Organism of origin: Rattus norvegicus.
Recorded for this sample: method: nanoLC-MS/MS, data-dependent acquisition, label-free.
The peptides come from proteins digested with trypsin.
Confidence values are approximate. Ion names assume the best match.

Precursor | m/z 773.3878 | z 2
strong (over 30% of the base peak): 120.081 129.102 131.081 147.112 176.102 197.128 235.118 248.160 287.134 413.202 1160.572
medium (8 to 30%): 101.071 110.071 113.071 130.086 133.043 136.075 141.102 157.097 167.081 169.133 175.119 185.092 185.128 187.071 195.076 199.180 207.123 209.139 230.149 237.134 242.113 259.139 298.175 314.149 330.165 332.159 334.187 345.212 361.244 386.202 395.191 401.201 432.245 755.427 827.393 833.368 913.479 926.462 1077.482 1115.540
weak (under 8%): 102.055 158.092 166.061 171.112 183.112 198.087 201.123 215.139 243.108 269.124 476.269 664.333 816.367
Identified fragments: 147.112: y1 +K | 248.160: y2 +T | 345.212: y3 +P | 432.245: y4 +S | 664.333: y6 +TM | 827.393: y7 +Y | 926.462: y8 +V | 1160.572: y10 +PH | 287.134: b2 +(+57.02)-TQ | 386.202: b3 +V | 129.102: y1-18 | 130.086: y1-17 | 230.149: y2-18 | 269.124: b2-18 | 131.081: a1 | 259.139: a2 | 334.187: VPH internal | 101.071: Imm-Q | 110.071: Imm-H | 136.075: Imm-Y
Putative peptide: (+57.02)-TQVPHVYTMSPTK
Conf.: more likely than not, 75%
Observed mass: 1544.761 Da